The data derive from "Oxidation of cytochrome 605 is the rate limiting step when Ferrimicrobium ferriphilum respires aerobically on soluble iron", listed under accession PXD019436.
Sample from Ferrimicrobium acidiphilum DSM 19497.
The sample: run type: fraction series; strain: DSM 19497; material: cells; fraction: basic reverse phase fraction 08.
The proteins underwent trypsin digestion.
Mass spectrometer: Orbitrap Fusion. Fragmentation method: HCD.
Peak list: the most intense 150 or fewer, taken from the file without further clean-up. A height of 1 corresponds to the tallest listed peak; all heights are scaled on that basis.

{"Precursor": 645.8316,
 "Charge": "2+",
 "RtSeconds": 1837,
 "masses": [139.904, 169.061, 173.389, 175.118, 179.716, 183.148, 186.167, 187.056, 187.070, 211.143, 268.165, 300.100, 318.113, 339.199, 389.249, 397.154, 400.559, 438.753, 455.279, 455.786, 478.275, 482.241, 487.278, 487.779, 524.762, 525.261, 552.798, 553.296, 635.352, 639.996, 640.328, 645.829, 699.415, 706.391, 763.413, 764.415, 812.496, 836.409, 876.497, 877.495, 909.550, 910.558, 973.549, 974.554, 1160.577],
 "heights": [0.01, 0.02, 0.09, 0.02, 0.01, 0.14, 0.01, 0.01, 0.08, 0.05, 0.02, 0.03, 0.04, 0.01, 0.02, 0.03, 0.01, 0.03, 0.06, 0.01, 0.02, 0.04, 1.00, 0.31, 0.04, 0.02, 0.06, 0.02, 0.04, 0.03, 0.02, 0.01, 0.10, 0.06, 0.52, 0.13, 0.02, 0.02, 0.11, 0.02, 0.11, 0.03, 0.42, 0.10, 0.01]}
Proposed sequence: EGMPIGAM(ox)VTLR - 99%
PTMs: oxidation on M8
Molecular formula: C54H95N15O17S2
Precursor error: +1.1 ppm
Matched intensity: 91%
Cleavages seen: 8 of 11
Source protein: Large ribosomal subunit protein uL5 (rplE, A0A0D8FXN9)
Location: 88-99
Protein's organism: Ferrimicrobium acidiphilum
Measured neutral mass: 1289.649 Da
Order not shown by the fragments: E1-G2, M8-V9, T10-L11
Interpreted peaks:
  175.118 y1
  389.249 y3
  635.352 y5
  706.391 y6
  763.413 y7
  876.497 y8
  438.753 y8²⁺
  973.549 y9
  487.278 y9²⁺
  552.798 y10²⁺
  187.070 b2
  318.113 b3
  699.415 y7-CH4SO
  812.496 y8-CH4SO
  909.550 y9-CH4SO
  455.279 y9-CH4SO²⁺
  478.275 y9-H2O²⁺
  169.061 b2-H2O
  300.100 b3-H2O
  397.154 b4-H2O
  645.829 parent²⁺
  183.148 internal-PI-CO
  211.143 internal-PI
  268.165 internal-PIG
  487.779 y9²⁺ M+1
  553.296 y10²⁺ M+1
  764.415 y7 M+1
  877.495 y8 M+1
  910.558 y9-CH4SO M+1
  974.554 y9 M+1